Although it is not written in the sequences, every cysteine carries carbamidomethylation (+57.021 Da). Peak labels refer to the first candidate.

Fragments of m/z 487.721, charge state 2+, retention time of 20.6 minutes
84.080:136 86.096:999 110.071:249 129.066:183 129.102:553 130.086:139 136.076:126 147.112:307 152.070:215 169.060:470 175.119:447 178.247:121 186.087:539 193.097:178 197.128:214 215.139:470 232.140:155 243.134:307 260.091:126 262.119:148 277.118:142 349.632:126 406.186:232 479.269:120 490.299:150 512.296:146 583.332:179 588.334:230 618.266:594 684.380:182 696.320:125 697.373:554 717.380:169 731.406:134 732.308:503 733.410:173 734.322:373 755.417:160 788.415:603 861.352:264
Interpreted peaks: y1 +R = 175.119 | y3 +AC = 406.186 | y5 +PD = 618.266 | y6 +N = 732.308 | y7 +E = 861.352 | b2 +IE = 243.134 | a2 = 215.139 | immonium L/I = 86.096
Top candidate: IENPDACR (confidence 99%)
Modified residues: only the fixed ones | Chemical formula: C38H63N13O15S | Calculated monoisotopic mass: 973.4287 Da | Taxon: Prevotella intermedia | Stretches of unproven order: P4-D5, A6-C7

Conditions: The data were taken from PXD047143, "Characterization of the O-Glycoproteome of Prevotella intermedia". The specimen is from Prevotella intermedia ATCC 25611 = DSM 20706. Prevotella intermedia was fractionated into membrane, soluble, detergent-extracted inner membrane and outer membrane vesicle samples to characterise its O-glycoproteome. Some membrane and vesicle samples were partially deglycosylated with trifluoromethanesulfonic acid. Proteins were separated by SDS-PAGE into 12 gel segments, digested and analysed by LC-MS/MS. The sample: strain: ATCC 25611. The digest was prepared with trypsin. The measurements were made on Orbitrap Fusion Lumos.